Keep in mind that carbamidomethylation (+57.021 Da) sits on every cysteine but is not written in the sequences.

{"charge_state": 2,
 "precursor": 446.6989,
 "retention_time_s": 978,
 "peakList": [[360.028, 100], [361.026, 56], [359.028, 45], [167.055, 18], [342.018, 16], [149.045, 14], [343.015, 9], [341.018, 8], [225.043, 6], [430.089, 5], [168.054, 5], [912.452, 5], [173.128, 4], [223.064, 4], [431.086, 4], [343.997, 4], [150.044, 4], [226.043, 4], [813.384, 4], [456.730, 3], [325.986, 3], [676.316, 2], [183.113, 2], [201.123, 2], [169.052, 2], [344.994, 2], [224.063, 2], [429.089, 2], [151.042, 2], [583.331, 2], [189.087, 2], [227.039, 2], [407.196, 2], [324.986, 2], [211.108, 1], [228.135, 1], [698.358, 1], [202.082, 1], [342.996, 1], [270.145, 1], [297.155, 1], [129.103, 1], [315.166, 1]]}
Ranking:
1. SESGWGNR, 60%
Peaks accounted for:
676.316	y_6
189.087	a_2

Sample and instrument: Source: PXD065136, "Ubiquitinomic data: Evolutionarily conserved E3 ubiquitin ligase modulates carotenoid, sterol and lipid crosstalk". Organism of origin: Phaffia rhodozyma. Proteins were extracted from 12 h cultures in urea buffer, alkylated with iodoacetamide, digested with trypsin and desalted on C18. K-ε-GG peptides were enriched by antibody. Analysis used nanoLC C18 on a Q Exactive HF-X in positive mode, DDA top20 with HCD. enzyme=trypsin. Spectra from Q Exactive HF-X, fragmentation method HCD.